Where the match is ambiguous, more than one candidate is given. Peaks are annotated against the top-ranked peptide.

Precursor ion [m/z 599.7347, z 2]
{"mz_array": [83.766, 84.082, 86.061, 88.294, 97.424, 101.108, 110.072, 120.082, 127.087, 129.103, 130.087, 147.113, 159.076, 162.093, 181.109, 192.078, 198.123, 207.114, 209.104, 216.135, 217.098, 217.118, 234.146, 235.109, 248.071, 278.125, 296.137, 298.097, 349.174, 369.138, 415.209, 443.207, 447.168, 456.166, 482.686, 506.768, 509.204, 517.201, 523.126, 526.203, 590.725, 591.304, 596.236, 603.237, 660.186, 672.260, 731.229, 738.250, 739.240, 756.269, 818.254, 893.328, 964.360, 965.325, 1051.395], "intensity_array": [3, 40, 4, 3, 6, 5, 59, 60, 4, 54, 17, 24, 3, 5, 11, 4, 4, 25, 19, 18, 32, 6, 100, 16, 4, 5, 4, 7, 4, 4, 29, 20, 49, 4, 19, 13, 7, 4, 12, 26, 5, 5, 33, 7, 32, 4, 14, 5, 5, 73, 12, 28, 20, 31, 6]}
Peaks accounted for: 147.113 -> y_1, 234.146 -> y_2, 349.174 -> y_3, 509.204 -> y_4, 596.236 -> y_5, 756.269 -> y_6, 893.328 -> y_7, 447.168 -> y_7++, 964.360 -> y_8, 482.686 -> y_8++, 1051.395 -> y_9, 526.203 -> y_9++, 235.109 -> b_2, 443.207 -> b_4, 603.237 -> b_5, 965.325 -> b_8, 129.103 -> y_1-H2O, 130.087 -> y_1-NH3, 216.135 -> y_2-H2O, 217.118 -> y_2-NH3, 739.240 -> y_6-NH3, 517.201 -> y_9-H2O++, 217.098 -> b_2-H2O, 672.260 -> b_6-H2O, 207.114 -> a_2, 415.209 -> a_4, 159.076 -> internal-SA, 181.109 -> internal-AH-CO, 209.104 -> internal-AH, 248.071 -> internal-C[+57.0215]S, 278.125 -> internal-SAH-H2O, 296.137 -> internal-SAH, 298.097 -> internal-HC[+57.0215], 369.138 -> internal-AHC[+57.0215], 456.166 -> internal-SAHC[+57.0215], 523.126 -> internal-C[+57.0215]SC[+57.0215]D, 84.082 -> K-NH3 immonium, 101.108 -> K immonium, 110.072 -> H immonium, 120.082 -> F immonium
Leading candidate: FSAHC[+57.0215]SC[+57.0215]DSK
Confidence: high
Competing matches: none
PTMs: carbamidomethylation on C5 and carbamidomethylation on C7 | Calculated mass: 1197.4543 Da | Explained intensity: 88% | Cleavages seen: 9 of 9 | Taxon: Mus musculus | Precursor neutral mass: 1197.455 Da | Residues whose order the peaks leave open: none

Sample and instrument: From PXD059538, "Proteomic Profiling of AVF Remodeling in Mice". The biological material was derived from Mus musculus. The enzyme used for digestion was trypsin. Mass spectrometer used: Q Exactive HF.